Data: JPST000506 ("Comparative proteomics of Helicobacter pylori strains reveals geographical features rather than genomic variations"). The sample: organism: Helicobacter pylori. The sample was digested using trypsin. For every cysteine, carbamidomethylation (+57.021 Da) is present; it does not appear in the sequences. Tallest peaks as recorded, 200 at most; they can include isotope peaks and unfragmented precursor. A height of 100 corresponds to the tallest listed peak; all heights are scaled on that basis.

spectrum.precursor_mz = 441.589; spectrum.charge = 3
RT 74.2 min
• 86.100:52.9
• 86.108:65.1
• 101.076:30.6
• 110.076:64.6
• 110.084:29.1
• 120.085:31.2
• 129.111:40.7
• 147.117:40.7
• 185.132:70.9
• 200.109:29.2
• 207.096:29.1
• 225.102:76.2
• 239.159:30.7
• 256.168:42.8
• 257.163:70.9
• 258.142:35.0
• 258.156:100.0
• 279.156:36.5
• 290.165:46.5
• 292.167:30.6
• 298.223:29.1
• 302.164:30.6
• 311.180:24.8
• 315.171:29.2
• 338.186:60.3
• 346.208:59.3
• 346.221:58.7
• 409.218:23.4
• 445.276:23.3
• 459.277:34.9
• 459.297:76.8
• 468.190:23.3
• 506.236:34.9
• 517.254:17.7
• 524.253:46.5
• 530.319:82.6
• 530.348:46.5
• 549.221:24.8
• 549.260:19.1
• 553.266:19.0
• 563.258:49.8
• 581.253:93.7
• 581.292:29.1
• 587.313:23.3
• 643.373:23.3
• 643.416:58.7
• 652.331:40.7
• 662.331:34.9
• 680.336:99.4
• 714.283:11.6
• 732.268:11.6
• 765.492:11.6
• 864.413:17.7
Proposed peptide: HSIADGVIALAQK
ID confidence: confident
PTMs: none
Chemical formula: C58H99N17O18
Monoisotopic mass: 1321.7354 Da
Matched intensity: 53%
Cleavages seen: 10 of 12
Neutral mass: 1321.745 Da
Order not shown by the fragments: H1-S2, A11-Q12
Peak labels: {"680.336": "b(7)", "581.253": "b(6)", "530.319": "y(5)", "459.297": "y(4)", "225.102": "b(2)", "185.132": "IA internal", "257.163": "y(5)-NH3++", "110.076": "a(1)", "338.186": "b(3)", "346.208": "y(3)", "643.416": "y(6)", "563.258": "b(6)-H2O", "524.253": "b(5)", "256.168": "ALA internal", "147.117": "y(1)", "258.142": "y(2)-NH3", "506.236": "b(5)-H2O", "662.331": "b(7)-H2O", "207.096": "b(2)-H2O", "409.218": "b(4)", "553.266": "a(6)"}